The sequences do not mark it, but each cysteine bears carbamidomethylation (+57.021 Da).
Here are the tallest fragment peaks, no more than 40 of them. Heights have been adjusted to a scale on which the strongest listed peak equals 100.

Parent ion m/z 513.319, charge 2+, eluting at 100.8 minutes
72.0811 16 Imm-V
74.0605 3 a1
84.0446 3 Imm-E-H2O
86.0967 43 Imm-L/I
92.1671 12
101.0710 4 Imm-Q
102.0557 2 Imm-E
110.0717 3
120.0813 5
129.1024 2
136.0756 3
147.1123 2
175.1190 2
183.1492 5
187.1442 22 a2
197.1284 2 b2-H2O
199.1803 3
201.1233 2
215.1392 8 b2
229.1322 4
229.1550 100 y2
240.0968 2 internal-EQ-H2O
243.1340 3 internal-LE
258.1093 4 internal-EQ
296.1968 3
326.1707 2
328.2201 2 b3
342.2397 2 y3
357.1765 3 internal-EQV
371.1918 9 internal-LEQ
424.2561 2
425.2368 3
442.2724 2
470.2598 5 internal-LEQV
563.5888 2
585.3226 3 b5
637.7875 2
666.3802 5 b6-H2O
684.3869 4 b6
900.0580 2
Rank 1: TILEQVLPI (high)
Mods: none; Formula: C48H84N10O14; Intensity explained: 80%; Bonds covered: 5 of 8; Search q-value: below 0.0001; Species: Mus musculus; Precursor neutral mass: 1024.623 Da

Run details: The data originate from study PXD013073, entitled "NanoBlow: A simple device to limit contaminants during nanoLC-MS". Taxon: Mus musculus. Sample details: material: brain tryptic digest; dose: 100 ng peptide injected. The digestion used trypsin. The instrument was Q Exactive, and the fragmentation method was HCD.